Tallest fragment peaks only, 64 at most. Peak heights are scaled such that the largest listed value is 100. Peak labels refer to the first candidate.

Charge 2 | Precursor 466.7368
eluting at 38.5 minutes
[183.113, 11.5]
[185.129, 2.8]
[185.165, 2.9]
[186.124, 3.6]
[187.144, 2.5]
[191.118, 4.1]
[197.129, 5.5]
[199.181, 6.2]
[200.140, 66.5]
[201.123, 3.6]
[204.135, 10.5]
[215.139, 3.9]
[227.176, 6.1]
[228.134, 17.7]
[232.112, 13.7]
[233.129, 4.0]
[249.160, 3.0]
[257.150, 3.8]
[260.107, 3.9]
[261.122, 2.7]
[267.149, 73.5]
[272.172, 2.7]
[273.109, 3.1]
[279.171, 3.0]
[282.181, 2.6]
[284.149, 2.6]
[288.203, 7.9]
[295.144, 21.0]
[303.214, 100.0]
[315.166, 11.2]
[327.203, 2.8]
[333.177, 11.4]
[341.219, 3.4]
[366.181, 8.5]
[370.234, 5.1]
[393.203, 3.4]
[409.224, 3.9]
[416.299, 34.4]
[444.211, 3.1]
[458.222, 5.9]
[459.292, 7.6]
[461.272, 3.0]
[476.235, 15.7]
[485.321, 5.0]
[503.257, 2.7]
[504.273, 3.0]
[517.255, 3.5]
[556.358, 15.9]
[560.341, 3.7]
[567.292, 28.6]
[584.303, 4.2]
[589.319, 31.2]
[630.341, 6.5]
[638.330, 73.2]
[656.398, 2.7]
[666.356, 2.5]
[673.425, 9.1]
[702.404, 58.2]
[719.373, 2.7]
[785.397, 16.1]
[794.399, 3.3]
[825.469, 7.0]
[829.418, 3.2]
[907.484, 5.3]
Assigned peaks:
  303.214 y2 +KR
  416.299 y3 +I
  567.292 y4 +C[Trioxidation]
  284.149 y4^2+
  638.330 y5 +A
  785.397 y6 +F
  393.203 y6^2+
  295.144 b2 +FF
  366.181 b3 +A
  267.149 a2
  458.222 parent-17^2+
Top hit: FFAC[Trioxidation]IKR
Chance of being right: 0.90
Formula: C42H65N11O11S | Mass error: +0.5 ppm | Share of listed intensity explained: 46% | Backbone bonds with an ion: 5 of 6 | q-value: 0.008 | Protein: Metalloproteinase inhibitor 2 (TIMP2, P16035) | Protein positions: 190-196

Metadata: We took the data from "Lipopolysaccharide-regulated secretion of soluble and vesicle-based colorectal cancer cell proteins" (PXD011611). Derived from Homo sapiens. Conditioned medium collected after 18 h ± LPS, concentrated, ultracentrifuged into EV pellet and soluble fraction; SDS-PAGE, lanes cut in 3 slices, in-gel trypsin digestion; nanoLC C18 60 min gradient, Q Exactive top-10 HCD DDA. Conditions of this sample: health: colorectal cancer. Digested with trypsin. Instrument: Q Exactive (fragmentation by HCD).